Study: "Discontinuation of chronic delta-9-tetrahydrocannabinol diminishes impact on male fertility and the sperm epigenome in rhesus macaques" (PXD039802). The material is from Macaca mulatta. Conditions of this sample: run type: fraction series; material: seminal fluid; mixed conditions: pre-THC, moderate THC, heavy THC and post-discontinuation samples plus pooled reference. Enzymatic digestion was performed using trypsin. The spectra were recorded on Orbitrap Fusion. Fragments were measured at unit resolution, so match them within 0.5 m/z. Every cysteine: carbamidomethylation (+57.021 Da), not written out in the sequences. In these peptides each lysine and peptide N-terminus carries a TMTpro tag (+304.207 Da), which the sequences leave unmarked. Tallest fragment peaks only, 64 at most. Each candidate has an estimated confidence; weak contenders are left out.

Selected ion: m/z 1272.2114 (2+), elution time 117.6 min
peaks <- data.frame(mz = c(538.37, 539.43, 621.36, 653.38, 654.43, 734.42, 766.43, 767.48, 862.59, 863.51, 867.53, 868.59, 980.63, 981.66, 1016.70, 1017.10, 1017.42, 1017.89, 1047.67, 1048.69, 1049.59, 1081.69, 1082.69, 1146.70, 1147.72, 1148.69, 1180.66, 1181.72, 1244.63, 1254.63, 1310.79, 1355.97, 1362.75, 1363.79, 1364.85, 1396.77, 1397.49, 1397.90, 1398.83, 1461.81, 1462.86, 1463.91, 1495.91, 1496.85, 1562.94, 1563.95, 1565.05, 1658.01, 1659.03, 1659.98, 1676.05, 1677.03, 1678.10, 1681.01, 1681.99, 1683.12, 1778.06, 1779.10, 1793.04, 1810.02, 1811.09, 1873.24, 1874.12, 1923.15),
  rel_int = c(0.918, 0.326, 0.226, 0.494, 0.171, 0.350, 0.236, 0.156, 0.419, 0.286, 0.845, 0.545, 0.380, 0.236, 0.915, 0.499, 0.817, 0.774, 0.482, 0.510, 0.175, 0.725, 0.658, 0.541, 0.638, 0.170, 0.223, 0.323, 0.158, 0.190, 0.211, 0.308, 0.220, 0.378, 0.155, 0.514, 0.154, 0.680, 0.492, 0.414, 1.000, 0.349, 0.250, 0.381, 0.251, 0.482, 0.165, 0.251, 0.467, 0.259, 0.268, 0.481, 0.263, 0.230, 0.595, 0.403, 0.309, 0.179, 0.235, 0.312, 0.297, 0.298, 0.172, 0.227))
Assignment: TSQIQGQ(deam)VSEVTLTLDSK
Certainty: long shot
Other possibilities: TSQIQGQVSEVTLTLDSK with an M+1 precursor - long shot; TSQIQ(deam)GQVSEVTLTLDSK - long shot
Neutral mass: 2542.408 Da
Annotation (best match): 538.37 [y2], 539.43 [y2 M+1], 621.36 [b3], 653.38 [y3], 654.43 [y3 M+1], 734.42 [b4], 766.43 [y4], 862.59 [b5], 863.51 [b5 M+1], 867.53 [y5], 868.59 [y5 M+1], 980.63 [y6], 981.66 [y6 M+1], 1048.69 [b7], 1049.59 [b7 M+1], 1081.69 [y7], 1147.72 [b8], 1148.69 [b8 M+1], 1180.66 [y8], 1363.79 [b10], 1364.85 [b10 M+1], 1396.77 [y10], 1462.86 [b11], 1463.91 [b11 M+1], 1495.91 [y11], 1563.95 [b12], 1565.05 [b12 M+1], 1677.03 [b13], 1678.10 [b13 M+1], 1681.99 [y13], 1683.12 [y13 M+1], 1778.06 [b14], 1779.10 [b14 M+1], 1793.04 [y14-NH3], 1810.02 [y14], 1811.09 [y14 M+1], 1873.24 [b15-H2O], 1923.15 [y15]